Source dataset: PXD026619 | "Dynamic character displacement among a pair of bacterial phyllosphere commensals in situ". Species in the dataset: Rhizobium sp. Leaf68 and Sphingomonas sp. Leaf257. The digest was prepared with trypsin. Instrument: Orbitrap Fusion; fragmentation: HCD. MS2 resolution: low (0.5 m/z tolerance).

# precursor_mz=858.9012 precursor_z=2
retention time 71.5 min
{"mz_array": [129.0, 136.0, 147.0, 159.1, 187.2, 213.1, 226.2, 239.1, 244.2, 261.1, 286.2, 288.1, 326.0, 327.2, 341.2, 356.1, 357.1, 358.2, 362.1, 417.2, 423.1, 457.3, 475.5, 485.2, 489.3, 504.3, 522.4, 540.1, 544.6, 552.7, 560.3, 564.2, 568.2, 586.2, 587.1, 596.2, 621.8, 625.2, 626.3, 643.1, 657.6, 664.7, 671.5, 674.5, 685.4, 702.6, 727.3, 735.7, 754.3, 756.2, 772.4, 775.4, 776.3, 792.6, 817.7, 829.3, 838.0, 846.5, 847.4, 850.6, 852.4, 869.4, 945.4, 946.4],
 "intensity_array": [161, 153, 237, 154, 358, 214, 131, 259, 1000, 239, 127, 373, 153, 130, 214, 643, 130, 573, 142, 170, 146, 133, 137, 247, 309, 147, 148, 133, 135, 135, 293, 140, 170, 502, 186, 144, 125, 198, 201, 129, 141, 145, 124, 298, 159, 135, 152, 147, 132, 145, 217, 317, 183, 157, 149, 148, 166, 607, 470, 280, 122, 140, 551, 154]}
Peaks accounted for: 147.0 y1, 226.2 y2-H2O, 244.2 y2, 341.2 y3-NH3, 356.1 b3, 357.1 b3 isotope, 358.2 y3, 485.2 b4, 489.3 y4, 560.3 y5, 568.2 b5-H2O, 586.2 b5, 587.1 b5 isotope, 625.2 b6-H2O, 626.3 b6-NH3, 643.1 b6, 674.5 y6, 754.3 b7-H2O, 772.4 b7, 775.4 y7, 776.3 y7 isotope, 846.5 y8, 945.4 y9, 946.4 y9 isotope
Suggested sequence: [Gln->pyro-Glu]-QLMETGEVATNAMNPK (prob. 0.99)
Mods: cyclisation to pyroglutamate on the N-terminus
Molecular formula: C71H117N19O26S2
Intensity explained: 52%
Bonds covered: 13 of 15
Neutral mass: 1715.788 Da
Order taken from the database: Q1-M3